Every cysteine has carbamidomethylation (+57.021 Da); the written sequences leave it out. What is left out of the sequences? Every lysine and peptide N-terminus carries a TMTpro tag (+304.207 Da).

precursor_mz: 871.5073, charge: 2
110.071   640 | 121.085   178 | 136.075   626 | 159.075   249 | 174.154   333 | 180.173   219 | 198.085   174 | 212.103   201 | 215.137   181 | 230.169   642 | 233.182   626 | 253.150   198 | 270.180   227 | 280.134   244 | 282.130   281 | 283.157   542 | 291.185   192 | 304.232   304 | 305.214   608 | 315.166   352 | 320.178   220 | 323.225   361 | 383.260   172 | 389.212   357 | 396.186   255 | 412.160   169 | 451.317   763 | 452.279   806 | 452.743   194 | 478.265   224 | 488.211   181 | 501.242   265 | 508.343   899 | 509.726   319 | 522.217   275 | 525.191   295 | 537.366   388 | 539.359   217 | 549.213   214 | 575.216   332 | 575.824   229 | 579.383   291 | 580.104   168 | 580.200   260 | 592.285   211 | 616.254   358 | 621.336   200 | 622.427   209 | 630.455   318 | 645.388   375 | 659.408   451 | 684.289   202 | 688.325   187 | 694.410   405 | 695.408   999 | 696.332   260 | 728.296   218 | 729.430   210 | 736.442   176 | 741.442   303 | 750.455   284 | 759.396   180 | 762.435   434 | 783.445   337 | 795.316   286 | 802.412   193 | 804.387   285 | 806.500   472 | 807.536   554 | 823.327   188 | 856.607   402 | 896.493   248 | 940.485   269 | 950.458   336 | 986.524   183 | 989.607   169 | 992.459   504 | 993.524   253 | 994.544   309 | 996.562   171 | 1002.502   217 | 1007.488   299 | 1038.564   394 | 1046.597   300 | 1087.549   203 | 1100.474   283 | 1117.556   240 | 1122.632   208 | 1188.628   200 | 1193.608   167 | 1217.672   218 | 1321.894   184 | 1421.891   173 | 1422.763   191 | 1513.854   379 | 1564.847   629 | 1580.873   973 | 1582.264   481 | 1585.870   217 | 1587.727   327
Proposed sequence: FLEQNGQLGK
Reliability: medium
Measured neutral mass: 1741.000 Da
Matched peaks: y1 = 451.32, y2 = 508.34, y5 = 806.50, b1 = 452.28, b3 = 694.41, b6 = 993.52, a2 = 537.37, whole tag = 305.21

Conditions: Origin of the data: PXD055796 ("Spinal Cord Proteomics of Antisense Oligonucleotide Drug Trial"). organism=Homo sapiens. Conditions of this sample: run type: fraction series; material: spinal cord tissue; extract: high-pH reversed-phase peptide fraction; fraction: 06. The peptides come from proteins digested with trypsin. Spectra from Orbitrap Astral, fragmentation method HCD.